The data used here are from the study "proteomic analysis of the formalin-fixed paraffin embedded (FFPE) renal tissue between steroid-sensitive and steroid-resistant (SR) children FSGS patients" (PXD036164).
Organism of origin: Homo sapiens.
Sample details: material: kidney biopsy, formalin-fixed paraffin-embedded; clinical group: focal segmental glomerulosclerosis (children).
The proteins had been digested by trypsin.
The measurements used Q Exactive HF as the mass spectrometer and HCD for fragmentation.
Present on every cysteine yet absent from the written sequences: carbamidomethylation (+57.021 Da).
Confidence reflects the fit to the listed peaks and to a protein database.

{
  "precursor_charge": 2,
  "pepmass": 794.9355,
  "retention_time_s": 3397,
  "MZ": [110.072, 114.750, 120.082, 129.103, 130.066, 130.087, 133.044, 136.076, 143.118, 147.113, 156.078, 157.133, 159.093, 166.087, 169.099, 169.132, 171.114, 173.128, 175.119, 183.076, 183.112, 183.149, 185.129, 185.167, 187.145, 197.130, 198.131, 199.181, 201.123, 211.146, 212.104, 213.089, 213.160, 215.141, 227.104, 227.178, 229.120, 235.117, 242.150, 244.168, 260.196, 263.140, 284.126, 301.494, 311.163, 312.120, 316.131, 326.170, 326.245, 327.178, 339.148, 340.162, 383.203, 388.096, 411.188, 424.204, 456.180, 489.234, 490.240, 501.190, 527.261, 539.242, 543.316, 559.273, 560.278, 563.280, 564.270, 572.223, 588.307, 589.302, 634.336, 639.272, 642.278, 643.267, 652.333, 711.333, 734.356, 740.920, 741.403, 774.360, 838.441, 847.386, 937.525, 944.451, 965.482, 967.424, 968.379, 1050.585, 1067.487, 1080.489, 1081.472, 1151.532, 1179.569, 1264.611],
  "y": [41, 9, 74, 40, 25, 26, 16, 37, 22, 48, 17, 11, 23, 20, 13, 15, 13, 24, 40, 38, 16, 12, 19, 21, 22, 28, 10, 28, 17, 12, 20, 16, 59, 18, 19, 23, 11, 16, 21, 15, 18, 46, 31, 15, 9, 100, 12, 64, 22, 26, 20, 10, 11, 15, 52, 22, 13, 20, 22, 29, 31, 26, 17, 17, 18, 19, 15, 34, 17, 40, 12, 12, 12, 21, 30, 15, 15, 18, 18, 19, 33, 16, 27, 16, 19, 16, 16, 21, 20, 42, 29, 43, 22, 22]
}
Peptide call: [+27.9949]-GPEVQLVAHSPWLK - probable
Molecular formula: C74H113N19O20; Cleavages seen: 7 of 13; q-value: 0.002; Neutral mass: 1587.856 Da
Marked peaks: y1 at 147.113, y2 at 260.196, y8 at 937.525, b2 at 183.076, b3 at 312.120, b4 at 411.188, b5 at 539.242, b6 at 652.333, y1-H2O at 129.103, y1-NH3 at 130.087, a3 at 284.126, int(PEV) at 326.170, imm(H) at 110.072, imm(W) at 159.093